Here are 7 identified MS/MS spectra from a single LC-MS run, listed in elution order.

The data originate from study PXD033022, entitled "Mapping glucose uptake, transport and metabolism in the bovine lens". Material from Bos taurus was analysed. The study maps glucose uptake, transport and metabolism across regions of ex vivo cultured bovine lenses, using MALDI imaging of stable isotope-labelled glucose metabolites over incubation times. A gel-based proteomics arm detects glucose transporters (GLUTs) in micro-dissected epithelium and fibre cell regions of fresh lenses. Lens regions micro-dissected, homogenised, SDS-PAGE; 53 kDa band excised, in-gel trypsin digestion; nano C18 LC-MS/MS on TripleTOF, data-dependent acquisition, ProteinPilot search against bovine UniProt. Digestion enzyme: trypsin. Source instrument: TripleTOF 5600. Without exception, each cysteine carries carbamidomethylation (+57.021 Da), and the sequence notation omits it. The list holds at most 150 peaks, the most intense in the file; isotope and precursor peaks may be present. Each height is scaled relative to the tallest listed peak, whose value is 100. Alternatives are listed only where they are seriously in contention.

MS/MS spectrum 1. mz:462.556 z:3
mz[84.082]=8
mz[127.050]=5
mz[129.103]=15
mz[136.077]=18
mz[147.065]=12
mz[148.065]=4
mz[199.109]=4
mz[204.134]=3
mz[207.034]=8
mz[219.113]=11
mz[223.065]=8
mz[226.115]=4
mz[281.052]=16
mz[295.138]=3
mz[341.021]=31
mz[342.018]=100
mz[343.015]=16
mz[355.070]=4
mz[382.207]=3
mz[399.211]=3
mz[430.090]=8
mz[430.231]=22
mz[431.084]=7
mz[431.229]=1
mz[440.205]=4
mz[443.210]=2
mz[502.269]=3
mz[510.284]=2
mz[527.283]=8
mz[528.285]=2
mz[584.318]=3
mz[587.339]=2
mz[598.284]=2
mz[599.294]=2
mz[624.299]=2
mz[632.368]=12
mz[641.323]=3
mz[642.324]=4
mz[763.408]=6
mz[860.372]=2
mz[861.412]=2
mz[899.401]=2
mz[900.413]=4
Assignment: GDSVKEEGGPPEGK [90%]
Modifications: none; Observed mass: 1384.646 Da
Ion assignments:
y1-18 129.103
y2 204.134
y4 430.231
y5 527.283
y5 iso1 528.285
b6-18 598.284
y7-17 624.299
y7 641.323
y9 899.401

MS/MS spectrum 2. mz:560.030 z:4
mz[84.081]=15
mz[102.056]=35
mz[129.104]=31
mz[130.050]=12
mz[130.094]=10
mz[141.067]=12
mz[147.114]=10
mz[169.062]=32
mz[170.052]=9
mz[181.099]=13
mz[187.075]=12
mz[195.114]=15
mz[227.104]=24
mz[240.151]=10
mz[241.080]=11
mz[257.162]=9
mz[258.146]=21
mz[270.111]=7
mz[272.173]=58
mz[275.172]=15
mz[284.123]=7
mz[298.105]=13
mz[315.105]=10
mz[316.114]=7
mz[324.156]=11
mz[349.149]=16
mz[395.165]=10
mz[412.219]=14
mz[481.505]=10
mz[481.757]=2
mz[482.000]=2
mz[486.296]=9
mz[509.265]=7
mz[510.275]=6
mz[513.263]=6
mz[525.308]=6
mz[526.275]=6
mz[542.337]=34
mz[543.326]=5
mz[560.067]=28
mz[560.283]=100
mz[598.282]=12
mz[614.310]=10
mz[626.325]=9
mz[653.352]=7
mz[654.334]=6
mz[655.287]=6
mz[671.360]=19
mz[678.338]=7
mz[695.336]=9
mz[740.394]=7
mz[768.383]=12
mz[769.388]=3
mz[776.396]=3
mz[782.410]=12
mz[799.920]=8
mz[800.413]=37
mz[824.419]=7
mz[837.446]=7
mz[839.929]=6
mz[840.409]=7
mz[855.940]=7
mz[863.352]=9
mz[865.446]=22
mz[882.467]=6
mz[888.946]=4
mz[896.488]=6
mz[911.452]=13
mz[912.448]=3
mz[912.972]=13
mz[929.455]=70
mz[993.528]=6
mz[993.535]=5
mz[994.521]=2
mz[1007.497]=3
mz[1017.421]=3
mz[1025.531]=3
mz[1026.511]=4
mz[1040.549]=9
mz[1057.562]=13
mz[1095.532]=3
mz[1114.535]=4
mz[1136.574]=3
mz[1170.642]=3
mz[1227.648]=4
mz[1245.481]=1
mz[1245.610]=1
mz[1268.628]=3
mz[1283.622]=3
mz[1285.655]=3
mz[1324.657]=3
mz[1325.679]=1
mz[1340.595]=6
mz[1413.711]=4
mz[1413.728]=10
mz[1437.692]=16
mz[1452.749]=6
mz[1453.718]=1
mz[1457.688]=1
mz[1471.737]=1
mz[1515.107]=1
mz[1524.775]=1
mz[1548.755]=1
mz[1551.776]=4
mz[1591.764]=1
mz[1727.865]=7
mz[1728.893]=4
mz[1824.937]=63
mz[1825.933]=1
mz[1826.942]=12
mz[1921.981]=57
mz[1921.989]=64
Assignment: EGEPPEGKGEGLKEEEGPLQK [99%]
Modifications: none; Observed mass: 2236.091 Da
Ion assignments:
K-17 immonium 84.081
a1 102.056
y1-18 129.104
y1 147.114
b2-18 169.062
int. PP 195.114
int. EP 227.104
y2-18 257.162
y2-17 258.146
y2 275.172
int. GEP 284.123
b3-18 298.105
b3 316.114
int. EPP 324.156
int. PEGK 412.219
y5-17 525.308
y5 542.337
int. PEGKGE 598.282
y6-18 653.352
y6-17 654.334
y6 671.360
y7-18 782.410
y15^2 799.920
y7 800.413
y16-17^2 855.940
y8-18 911.452
y8-18 iso1 912.448
y17^2 912.972
y8 929.455
y9 1057.562
y10 1170.642
y11 1227.648
y13 1413.728
b14 1437.692
y14-17 1524.775
y16 1727.865
y17 1824.937
y17 iso1 1825.933
y18 1921.989

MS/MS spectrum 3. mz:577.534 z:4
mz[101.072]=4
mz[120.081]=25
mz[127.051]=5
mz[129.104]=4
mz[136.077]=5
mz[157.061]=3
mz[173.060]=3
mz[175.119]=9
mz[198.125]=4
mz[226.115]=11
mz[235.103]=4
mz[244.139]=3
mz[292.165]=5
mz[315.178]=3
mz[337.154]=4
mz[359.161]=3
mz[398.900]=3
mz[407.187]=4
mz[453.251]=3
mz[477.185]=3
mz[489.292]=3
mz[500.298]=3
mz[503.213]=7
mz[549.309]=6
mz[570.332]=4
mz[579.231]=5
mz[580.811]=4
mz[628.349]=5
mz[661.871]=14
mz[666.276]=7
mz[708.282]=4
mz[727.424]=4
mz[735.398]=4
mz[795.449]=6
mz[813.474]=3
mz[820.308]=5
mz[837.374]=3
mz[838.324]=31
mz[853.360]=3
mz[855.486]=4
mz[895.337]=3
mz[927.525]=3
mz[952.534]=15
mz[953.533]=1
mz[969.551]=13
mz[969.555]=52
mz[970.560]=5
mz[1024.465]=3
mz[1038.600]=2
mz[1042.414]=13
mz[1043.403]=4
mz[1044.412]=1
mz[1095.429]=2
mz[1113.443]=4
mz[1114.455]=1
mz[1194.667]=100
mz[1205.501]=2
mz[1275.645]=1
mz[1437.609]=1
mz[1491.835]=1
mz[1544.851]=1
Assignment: GDYKDSGDFGAPQPQVQSVRR [90%]
Modifications: none; Observed mass: 2306.107 Da
Ion assignments:
Q immonium 101.072
F immonium 120.081
Y immonium 136.077
y1 175.119
int. YK 292.165
y10^3 398.900
y4-17 500.298
y9^2 549.309
b5 579.231
y5-17 628.349
y12^2 661.871
b6 666.276
y6-17 727.424
y13^2 735.398
b8-18 820.308
b8 838.324
y7-17 855.486
y8-17 952.534
y8-17 iso1 953.533
y8 969.555
y8 iso1 970.560
b10 1042.414
b11-18 1095.429
b11 1113.443
b11 iso1 1114.455
y10 1194.667

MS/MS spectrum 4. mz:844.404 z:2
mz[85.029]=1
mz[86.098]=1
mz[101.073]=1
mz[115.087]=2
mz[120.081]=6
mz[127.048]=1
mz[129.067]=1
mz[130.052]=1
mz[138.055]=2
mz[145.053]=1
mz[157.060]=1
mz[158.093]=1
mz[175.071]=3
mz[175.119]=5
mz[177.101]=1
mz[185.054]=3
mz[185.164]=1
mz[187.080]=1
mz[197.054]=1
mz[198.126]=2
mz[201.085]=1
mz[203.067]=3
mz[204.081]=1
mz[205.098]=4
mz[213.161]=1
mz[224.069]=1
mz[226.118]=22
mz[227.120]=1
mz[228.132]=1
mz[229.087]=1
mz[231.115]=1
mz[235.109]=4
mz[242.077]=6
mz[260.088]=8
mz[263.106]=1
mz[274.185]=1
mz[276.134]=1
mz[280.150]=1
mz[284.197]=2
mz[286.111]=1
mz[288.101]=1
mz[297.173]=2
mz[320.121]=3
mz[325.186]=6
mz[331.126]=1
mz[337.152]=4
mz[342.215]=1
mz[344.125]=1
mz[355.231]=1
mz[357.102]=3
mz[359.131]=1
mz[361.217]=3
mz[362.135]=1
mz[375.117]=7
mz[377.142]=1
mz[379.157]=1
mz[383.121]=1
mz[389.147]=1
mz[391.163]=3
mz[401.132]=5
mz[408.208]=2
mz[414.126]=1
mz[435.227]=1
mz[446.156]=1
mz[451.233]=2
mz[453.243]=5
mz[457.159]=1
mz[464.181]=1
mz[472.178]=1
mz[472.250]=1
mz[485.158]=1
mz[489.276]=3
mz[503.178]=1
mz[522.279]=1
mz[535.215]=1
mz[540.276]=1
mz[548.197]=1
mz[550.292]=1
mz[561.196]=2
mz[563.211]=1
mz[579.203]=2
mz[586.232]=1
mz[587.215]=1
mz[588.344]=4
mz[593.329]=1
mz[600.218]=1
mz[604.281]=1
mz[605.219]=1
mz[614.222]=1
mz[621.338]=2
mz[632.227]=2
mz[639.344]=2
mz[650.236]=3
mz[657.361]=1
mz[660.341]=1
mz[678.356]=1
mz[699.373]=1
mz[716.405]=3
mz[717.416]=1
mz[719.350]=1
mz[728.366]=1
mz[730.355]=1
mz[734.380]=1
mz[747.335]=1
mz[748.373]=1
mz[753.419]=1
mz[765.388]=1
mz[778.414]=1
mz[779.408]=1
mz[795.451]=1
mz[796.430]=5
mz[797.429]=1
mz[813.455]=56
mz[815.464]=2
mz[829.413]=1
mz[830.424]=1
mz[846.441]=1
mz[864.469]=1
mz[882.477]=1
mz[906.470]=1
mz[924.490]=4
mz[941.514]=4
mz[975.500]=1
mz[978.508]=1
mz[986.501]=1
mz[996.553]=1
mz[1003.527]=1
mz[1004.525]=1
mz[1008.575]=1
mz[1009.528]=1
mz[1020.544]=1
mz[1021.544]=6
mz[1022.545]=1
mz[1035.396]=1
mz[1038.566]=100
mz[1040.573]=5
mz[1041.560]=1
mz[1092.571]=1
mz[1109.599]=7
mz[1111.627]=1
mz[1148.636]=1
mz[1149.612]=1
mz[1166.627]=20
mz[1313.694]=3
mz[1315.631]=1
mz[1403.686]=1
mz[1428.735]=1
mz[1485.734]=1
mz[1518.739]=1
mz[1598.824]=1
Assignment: DSGDFGAPQPQVQSVR [99%]
Modifications: none; Observed mass: 1686.793 Da
Ion assignments:
F immonium 120.081
int. GA 129.067
y1-17 158.093
a2 175.071
y1 175.119
int. FG-28 177.101
b2-18 185.054
b2 203.067
int. FG 205.098
int. PQ 226.118
int. PQ iso1 227.120
int. QV 228.132
b3-18 242.077
b3 260.088
y2 274.185
int. FGA 276.134
int. GDF 320.121
int. PQV 325.186
b4-18 357.102
y3 361.217
b4 375.117
int. GDFG 377.142
int. DFGA 391.163
int. QPQV 453.243
y4-17 472.250
y4 489.276
int. PQVQS 540.276
b6-18 561.196
b6 579.203
y5 588.344
b7-18 632.227
int. PQVQSV 639.344
b7 650.236
int. PQPQVQ 678.356
y6-17 699.373
y6 716.405
y7-18 795.451
y7-17 796.430
y7-17 iso1 797.429
y7 813.455
y8-17 924.490
y8 941.514
y9-18 1020.544
y9-17 1021.544
y9-17 iso1 1022.545
y9 1038.566
y10-17 1092.571
y10 1109.599
y11-17 1149.612
y11 1166.627
y12 1313.694
y13 1428.735
y14 1485.734

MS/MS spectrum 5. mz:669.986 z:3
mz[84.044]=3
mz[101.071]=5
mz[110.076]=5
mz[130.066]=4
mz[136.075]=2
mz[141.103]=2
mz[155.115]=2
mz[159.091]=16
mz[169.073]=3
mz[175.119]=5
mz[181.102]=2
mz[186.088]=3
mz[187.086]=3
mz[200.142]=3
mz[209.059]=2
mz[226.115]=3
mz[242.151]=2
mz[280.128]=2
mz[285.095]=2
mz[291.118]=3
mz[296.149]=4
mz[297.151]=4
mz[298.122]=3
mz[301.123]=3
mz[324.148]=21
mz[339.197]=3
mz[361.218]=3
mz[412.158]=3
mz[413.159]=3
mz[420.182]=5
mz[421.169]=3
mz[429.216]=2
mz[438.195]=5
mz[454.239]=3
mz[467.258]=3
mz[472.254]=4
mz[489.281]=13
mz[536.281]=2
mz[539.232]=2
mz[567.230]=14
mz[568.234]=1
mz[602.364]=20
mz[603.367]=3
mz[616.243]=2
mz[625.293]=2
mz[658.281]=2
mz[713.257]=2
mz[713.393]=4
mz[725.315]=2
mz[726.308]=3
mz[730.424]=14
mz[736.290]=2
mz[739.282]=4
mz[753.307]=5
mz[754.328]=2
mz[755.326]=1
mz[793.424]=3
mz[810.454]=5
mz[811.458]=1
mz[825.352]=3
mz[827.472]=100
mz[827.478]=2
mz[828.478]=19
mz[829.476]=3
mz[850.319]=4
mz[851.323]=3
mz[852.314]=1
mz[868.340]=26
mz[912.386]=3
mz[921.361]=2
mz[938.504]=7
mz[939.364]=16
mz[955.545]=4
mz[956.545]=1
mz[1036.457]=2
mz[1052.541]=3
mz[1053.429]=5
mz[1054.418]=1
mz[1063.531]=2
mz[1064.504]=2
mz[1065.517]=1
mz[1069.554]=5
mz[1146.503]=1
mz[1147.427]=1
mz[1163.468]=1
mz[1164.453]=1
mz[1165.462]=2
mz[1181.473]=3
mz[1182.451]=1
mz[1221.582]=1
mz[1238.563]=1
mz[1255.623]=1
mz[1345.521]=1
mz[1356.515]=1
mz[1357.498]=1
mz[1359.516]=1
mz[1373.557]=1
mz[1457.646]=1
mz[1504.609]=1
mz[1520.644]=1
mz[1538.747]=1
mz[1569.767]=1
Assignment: HWNEWDANQPQLQSVR [99%]
Modifications: none; Observed mass: 2006.936 Da
Ion assignments:
E-18 immonium 84.044
Q immonium 101.071
W immonium 159.091
y1 175.119
int. AN 186.088
int. QL 242.151
a2 296.149
b2 324.148
y3 361.218
b3-18 420.182
b3-17 421.169
b3 438.195
int. QPQL 467.258
y4-17 472.254
y4 489.281
b4 567.230
b4 iso1 568.234
y5 602.364
y5 iso1 603.367
y6-17 713.393
a5 725.315
y6 730.424
b5-17 736.290
b5 753.307
y7-17 810.454
y7-17 iso1 811.458
y7 827.472
y7 iso1 828.478
y7 iso2 829.476
b6-18 850.319
b6-18 iso1 851.323
b6 868.340
b7-18 921.361
y8-17 938.504
b7 939.364
y8 955.545
y8 iso1 956.545
y9-17 1052.541
b8 1053.429
y9 1069.554
b9-18 1163.468
b9-17 1164.453
b9 1181.473
y11 1255.623

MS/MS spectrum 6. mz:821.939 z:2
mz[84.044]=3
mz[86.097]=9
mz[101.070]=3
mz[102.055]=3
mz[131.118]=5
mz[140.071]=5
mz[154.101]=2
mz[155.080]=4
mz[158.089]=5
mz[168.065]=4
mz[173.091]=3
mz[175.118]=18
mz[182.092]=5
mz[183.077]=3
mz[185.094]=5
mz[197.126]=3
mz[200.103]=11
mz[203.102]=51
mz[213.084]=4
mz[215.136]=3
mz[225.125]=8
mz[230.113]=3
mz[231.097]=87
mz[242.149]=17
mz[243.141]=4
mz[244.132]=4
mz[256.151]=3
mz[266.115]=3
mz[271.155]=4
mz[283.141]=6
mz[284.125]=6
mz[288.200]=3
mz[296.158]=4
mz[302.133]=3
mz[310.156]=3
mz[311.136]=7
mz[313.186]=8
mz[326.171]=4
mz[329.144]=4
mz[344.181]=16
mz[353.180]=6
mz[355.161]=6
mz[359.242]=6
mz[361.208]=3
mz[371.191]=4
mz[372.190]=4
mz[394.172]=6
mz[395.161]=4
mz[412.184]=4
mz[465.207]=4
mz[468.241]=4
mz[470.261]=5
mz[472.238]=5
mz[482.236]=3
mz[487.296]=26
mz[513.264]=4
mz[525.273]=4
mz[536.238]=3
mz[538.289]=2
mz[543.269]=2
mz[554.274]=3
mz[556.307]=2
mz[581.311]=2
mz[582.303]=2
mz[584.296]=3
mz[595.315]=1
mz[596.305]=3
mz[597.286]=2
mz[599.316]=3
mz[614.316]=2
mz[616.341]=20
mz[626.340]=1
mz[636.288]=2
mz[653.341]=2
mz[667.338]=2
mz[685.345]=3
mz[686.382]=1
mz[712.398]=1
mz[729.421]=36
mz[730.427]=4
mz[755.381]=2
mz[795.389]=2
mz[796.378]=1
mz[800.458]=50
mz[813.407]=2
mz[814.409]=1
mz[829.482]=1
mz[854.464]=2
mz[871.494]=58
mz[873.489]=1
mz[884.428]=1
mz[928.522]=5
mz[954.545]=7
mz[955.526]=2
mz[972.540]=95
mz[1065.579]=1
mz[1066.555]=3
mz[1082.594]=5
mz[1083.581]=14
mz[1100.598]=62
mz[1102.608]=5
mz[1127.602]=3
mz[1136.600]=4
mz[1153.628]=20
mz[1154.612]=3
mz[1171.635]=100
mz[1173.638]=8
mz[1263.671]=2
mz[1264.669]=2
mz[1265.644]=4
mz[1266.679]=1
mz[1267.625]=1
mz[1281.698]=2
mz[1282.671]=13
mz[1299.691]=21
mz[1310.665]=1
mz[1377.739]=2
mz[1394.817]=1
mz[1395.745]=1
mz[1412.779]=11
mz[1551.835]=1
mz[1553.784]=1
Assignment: TELQAQTAALEQAIR [99%]
Modifications: none; Observed mass: 1641.863 Da
Ion assignments:
E-18 immonium 84.044
L/I immonium 86.097
Q immonium 101.070
E immonium 102.055
int. TA-18 155.080
y1-17 158.089
int. TA 173.091
y1 175.118
int. QA 200.103
a2 203.102
b2-18 213.084
int. QT 230.113
b2 231.097
int. LQ 242.149
y2 288.200
int. LQA 313.186
b3-18 326.171
int. EQA 329.144
b3 344.181
int. ELQ-18 353.180
y3 359.242
int. ELQ 371.191
b4 472.238
y4 487.296
b5 543.269
y5-17 599.316
y5 616.341
y6-17 712.398
y6 729.421
y6 iso1 730.427
y7 800.458
y8-17 854.464
y8 871.494
y9 972.540
y10-18 1082.594
y10-17 1083.581
y10 1100.598
y11-18 1153.628
y11-17 1154.612
y11 1171.635
y12-17 1282.671
y12 1299.691
y13-17 1395.745
y13 1412.779

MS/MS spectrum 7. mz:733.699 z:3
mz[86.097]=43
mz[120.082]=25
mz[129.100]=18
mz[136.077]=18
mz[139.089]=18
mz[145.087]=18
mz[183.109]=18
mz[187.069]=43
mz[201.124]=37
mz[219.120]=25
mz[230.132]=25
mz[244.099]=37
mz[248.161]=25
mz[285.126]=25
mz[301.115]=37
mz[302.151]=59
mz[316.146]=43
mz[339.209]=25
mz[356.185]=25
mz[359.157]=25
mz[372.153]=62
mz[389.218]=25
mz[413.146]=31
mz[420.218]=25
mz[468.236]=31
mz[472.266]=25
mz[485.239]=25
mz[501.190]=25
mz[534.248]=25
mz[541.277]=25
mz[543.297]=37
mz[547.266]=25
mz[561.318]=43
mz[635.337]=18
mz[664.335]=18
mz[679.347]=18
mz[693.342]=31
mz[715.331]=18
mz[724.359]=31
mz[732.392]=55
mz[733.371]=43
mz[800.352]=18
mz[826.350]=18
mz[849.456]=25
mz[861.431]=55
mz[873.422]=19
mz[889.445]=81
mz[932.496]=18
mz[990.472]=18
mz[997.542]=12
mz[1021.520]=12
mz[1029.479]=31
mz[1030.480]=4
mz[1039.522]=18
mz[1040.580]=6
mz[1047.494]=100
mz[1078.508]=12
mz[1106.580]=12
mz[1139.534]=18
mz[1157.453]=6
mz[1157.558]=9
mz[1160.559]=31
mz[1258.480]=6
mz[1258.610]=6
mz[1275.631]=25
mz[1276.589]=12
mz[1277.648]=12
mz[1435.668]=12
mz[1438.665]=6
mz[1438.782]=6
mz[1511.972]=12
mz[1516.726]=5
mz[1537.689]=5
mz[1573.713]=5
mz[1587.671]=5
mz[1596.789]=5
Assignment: ATFAGLYSLDLGEEGDQAITK [90%]
Modifications: none; Observed mass: 2198.075 Da
Ion assignments:
L/I immonium 86.097
F immonium 120.082
y1-18 129.100
Y immonium 136.077
y2 248.161
int. GDQ 301.115
b3-18 302.151
int. GDQA 372.153
int. FAGL 389.218
b6-18 543.297
b7 724.359
y8 861.431
y9 990.472
y10-18 1029.479
y10-18 iso1 1030.480
b10 1039.522
y10 1047.494
y11 1160.559
y12 1275.631